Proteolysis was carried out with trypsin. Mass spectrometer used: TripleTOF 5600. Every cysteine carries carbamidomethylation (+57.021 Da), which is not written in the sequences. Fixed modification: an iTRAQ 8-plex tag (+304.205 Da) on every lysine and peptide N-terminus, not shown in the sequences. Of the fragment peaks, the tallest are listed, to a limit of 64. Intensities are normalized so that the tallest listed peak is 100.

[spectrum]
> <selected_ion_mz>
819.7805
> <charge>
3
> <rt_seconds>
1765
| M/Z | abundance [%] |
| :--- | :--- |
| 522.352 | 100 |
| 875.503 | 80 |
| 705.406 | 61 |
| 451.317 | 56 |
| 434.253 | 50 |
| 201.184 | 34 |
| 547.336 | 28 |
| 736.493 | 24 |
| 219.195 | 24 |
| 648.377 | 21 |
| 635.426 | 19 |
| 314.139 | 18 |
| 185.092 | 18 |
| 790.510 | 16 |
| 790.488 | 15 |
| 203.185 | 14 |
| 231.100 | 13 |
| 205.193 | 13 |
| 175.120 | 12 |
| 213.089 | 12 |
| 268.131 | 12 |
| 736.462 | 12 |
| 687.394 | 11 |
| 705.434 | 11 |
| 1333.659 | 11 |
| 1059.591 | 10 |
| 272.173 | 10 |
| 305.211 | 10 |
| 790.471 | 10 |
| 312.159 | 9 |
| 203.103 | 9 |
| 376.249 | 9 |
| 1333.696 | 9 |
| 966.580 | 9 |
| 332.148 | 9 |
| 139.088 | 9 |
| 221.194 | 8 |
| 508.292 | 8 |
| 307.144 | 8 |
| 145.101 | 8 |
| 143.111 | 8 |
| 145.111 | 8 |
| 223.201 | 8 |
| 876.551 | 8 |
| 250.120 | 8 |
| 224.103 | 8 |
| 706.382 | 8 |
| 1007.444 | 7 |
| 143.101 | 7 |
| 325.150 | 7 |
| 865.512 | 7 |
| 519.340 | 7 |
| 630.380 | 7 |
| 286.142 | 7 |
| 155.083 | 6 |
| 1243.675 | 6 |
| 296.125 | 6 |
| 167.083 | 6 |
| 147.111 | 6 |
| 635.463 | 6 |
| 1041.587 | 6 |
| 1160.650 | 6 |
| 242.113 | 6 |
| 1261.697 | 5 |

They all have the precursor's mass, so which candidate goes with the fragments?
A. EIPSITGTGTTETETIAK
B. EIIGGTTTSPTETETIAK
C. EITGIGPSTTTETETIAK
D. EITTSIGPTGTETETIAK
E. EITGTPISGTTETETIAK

Selected: C, EITGIGPSTTTETETIAK. Number of matched b and y ions: 8 for A, 8 for B, 12 for C, 8 for D and 10 for E.

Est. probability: 90%
Interpreted peaks:
| m/z | ion |
|---|---|
| 522.352 | y2 |
| 875.503 | b6 |
| 705.406 | b4 |
| 451.317 | y1 |
| 434.253 | b1 |
| 547.336 | b2 |
| 736.493 | y4 |
| 648.377 | b3 |
| 635.426 | y3 |
| 185.092 | internal PS |
| 687.394 | b4-H2O |
| 1059.591 | b8 |
| 305.211 | intact tag |
| 203.103 | internal TT |
| 966.580 | y6 |
| 224.103 | internal GPS-H2O |
| 865.512 | y5 |
| 519.340 | a2 |
| 630.380 | b3-H2O |
| 1243.675 | b10-H2O |
| 1041.587 | b8-H2O |
| 1160.650 | b9 |
| 242.113 | internal GPS |
| 1261.697 | b10 |